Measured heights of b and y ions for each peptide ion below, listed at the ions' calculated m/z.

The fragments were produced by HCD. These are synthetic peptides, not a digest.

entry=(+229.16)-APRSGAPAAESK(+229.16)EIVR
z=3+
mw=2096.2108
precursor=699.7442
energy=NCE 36
175.119   14 y(1) / 274.187   1 y(2) / 301.207   5 b(1)
385.230   1 b(6)++ / 387.271   4 y(3) / 469.274   1 b(8)++
480.806   7 y(6)++ / 569.314   2 b(10)++ / 664.890   2 y(10)++
700.409   100 y(11)++ / 728.920   1 y(12)++ / 772.436   2 y(13)++
791.459   1 b(12)++ / 855.981   6 b(13)++ / 899.013   2 y(15)++
912.523   3 b(14)++ / 962.057   9 b(15)++ / 1137.621   1 b(10)
END

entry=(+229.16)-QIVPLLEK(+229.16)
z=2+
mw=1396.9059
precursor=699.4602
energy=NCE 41
358.229   100 b(1) / 376.276   35 y(1) / 471.313   92 b(2)
505.318   21 y(2) / 570.381   65 b(3) / 618.402   22 y(3)
667.434   1 b(4) / 731.486   8 y(4) / 780.518   8 b(5)
828.539   96 y(5) / 893.602   3 b(6) / 927.608   15 y(6)
1022.645   3 b(7) / 1040.692   9 y(7)
END

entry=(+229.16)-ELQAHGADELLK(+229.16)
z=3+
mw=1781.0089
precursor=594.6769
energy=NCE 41
359.213   24 b(1) / 376.276   64 y(1) / 404.729   33 b(5)++
433.240   40 b(6)++ / 468.759   11 b(7)++ / 472.297   27 b(2)
489.360   45 y(2) / 526.272   48 b(8)++ / 556.319   6 y(8)++
590.793   27 b(9)++ / 600.355   100 b(3) / 602.444   23 y(3)
647.335   2 b(10)++ / 671.393   97 b(4) / 731.486   17 y(4)
808.451   2 b(5) / 846.513   15 y(5) / 917.551   10 y(6)
974.572   24 y(7) / 1051.537   2 b(8) / 1180.580   2 b(9)
END

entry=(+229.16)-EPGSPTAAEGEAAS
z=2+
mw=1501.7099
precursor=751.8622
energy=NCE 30
106.050   3 y(1) / 177.087   6 y(2) / 248.124   8 y(3)
359.213   83 b(1) / 513.287   14 b(3) / 600.319   77 b(4)
798.419   50 b(6) / 869.457   98 b(7) / 940.494   100 b(8)
1069.536   59 b(9) / 1126.558   14 b(10) / 1144.512   5 y(13)
1255.600   22 b(11) / 1326.637   6 b(12)
END

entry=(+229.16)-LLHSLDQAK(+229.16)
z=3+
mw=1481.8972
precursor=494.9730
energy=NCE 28
288.189   4 y(3)++ / 297.202   55 b(3)++ / 340.718   92 b(4)++
343.254   8 b(1) / 345.703   4 y(4)++ / 376.276   54 y(1)
397.260   18 b(5)++ / 402.245   2 y(5)++ / 445.761   16 y(6)++
447.313   74 y(2) / 454.774   100 b(6)++ / 456.338   36 b(2)
514.290   2 y(7)++ / 518.803   30 b(7)++ / 554.322   12 b(8)++
575.371   47 y(3) / 593.397   23 b(3) / 680.429   8 b(4)
690.398   50 y(4) / 793.513   1 b(5) / 803.482   8 y(5)
890.514   5 y(6) / 908.540   4 b(6)
END

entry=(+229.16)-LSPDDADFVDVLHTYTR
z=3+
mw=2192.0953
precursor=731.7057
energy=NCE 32
175.119   10 y(1) / 276.167   3 y(2) / 339.172   16 y(5)++
343.254   9 b(1) / 395.714   9 y(6)++ / 430.286   20 b(2)
439.230   8 y(3) / 445.248   9 y(7)++ / 502.762   10 y(8)++
540.278   28 y(4) / 552.296   7 y(9)++ / 625.830   8 y(10)++
642.366   14 b(4) / 677.337   55 y(5) / 683.344   2 y(11)++
718.862   3 y(12)++ / 757.393   34 b(5) / 790.421   39 y(6)
827.420   3 b(13)++ / 828.430   14 b(6) / 877.944   2 b(14)++
882.415   2 y(15)++ / 889.489   18 y(7) / 943.457   100 b(7)
1004.516   58 y(8) / 1090.525   31 b(8) / 1103.584   19 y(9)
1189.594   3 b(9) / 1250.653   5 y(10) / 1304.621   20 b(10)
1365.680   3 y(11) / 1403.689   6 b(11) / 1516.773   4 b(12)
END

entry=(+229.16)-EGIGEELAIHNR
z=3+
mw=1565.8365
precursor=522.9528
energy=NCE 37
175.119   29 y(1) / 213.614   16 y(3)++ / 270.156   7 y(4)++
289.162   14 y(2) / 305.675   4 y(5)++ / 359.213   10 b(1)
362.217   3 y(6)++ / 416.234   27 b(2) / 426.221   55 y(3)
529.318   42 b(3) / 539.305   53 y(4) / 586.340   52 b(4)
610.342   89 y(5) / 715.382   83 b(5) / 723.426   31 y(6)
844.425   100 b(6) / 852.469   14 y(7) / 957.509   17 b(7)
1028.546   14 b(8) / 1038.533   4 y(9) / 1141.630   2 b(9)
END

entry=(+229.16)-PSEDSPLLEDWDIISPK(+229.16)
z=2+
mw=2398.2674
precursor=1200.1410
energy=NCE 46
376.276   46 y(1) / 414.255   18 b(2) / 473.328   77 y(2)
543.298   22 b(3) / 560.361   22 y(3) / 658.325   100 b(4)
673.445   4 y(4) / 745.357   35 b(5) / 842.409   12 b(6)
955.493   25 b(7) / 1068.578   5 b(8) / 1197.620   4 b(9)
1312.647   4 b(10)
END

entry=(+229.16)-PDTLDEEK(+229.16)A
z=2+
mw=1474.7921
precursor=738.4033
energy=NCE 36
442.250   100 b(2) / 447.313   53 y(2) / 543.298   57 b(3)
576.355   35 y(3) / 656.382   20 b(4) / 693.879   30 b(8)++
705.398   80 y(4) / 771.409   86 b(5) / 820.425   33 y(5)
900.451   19 b(6) / 933.509   28 y(6) / 1029.494   21 b(7)
1034.557   39 y(7) / 1149.584   6 y(8)
END

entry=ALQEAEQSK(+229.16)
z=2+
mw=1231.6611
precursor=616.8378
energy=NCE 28
185.128   23 b(2) / 313.187   46 b(3) / 376.276   54 y(1)
442.230   31 b(4) / 463.308   100 y(2) / 513.267   31 b(5)
524.777   46 y(7)++ / 591.366   92 y(3) / 642.309   23 b(6)
720.409   100 y(4) / 770.368   8 b(7) / 791.446   85 y(5)
920.489   54 y(6)
END

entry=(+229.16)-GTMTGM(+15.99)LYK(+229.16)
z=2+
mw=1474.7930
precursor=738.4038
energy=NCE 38
287.192   38 b(1) / 376.276   100 y(1) / 388.239   57 b(2)
519.280   46 b(3) / 539.339   61 y(2) / 620.328   34 b(4)
652.423   37 y(3) / 677.349   34 b(5) / 824.384   9 b(6)
856.480   4 y(5) / 937.468   4 b(7) / 957.528   3 y(6)
1100.532   5 b(8)
END